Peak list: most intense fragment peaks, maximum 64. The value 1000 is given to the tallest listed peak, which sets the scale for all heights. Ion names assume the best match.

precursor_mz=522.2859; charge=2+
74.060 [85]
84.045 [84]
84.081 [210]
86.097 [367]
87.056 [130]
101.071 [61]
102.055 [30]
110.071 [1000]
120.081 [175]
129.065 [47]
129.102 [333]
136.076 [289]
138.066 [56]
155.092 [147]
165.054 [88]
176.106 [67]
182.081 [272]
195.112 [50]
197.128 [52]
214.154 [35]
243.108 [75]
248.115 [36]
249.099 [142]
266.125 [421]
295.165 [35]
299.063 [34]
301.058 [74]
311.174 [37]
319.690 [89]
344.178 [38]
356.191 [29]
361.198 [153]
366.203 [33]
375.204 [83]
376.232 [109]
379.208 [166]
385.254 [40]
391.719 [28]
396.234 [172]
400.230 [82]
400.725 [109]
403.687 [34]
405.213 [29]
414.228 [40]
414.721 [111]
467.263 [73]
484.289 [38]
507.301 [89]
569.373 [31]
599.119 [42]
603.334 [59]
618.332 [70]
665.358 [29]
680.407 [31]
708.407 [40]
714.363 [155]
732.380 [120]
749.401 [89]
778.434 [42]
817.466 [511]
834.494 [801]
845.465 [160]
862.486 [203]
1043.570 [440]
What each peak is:
ion	m/z
immonium Q-NH3	84.045
immonium K-NH3	84.081
immonium L/I	86.097
immonium N	87.056
immonium Q	101.071
immonium H	110.071
immonium Y	136.076
y1	182.081
internal NQ	243.108
b2-H2O	248.115
b2-NH3	249.099
b2	266.125
y2	295.165
b5 2+	311.174
internal NQL	356.191
b3-H2O	361.198
b6-H2O 2+	366.203
b6 2+	375.204
b3	379.208
y3-H2O	405.213
internal QLKN	484.289
b4	507.301
b5-H2O	603.334
y5	665.358
b6-NH3	732.380
b6	749.401
y6	778.434
a7	834.494
b7-NH3	845.465
b7	862.486
Peptide candidates:
1. HQLKNQLY, probability 0.99
Chemical formula: C47H74N14O13
Matched intensity: 60%
Protein match: Max-like protein X (MLX, Q9UH92)
Residues: 291-298
Organism: Homo sapiens
Order not shown by the fragments: H1-Q2

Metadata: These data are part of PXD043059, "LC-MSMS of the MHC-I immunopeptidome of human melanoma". Material from Homo sapiens was analysed. Enzyme field: none; sample not digested. Analysis was carried out on orbitrap.